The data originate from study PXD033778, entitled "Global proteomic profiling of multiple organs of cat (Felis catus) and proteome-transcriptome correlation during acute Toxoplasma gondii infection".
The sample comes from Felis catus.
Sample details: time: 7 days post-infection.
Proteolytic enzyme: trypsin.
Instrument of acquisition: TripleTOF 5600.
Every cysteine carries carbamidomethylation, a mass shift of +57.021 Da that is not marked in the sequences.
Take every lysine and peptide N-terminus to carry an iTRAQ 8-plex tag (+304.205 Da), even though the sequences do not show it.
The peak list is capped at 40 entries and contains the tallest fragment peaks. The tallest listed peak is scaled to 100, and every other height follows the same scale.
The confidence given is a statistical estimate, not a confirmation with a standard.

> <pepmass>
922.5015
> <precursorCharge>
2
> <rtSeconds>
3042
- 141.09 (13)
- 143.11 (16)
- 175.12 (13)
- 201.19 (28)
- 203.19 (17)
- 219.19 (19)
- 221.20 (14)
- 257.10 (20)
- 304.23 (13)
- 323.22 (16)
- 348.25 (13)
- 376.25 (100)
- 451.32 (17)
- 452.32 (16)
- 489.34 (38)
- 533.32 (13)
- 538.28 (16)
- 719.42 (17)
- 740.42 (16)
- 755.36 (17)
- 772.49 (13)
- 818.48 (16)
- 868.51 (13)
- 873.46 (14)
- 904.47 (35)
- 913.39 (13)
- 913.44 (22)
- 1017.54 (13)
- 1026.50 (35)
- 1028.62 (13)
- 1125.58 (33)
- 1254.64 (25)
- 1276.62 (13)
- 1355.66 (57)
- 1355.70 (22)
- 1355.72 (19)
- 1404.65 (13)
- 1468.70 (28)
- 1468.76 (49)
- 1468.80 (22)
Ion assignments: {"y1": 175.12, "y6": 755.36, "y9": 1026.50, "y10": 1125.58, "y11": 1254.64, "y12": 1355.66, "y13": 1468.76, "b1": 376.25, "b2": 489.34, "b4": 719.42, "b5": 818.48, "a1": 348.25}
First choice: AITEVLSASQSFMR
Estimated confidence: 99%
PTMs: only the fixed ones | Elemental formula: C73[13C]7H134N21[15N]O25S | Precursor error: +3.7 ppm | Bond coverage: 7 of 13 | From protein: Ring finger protein 213 (RNF213, A0ABI7Z923) | Location: 2682-2695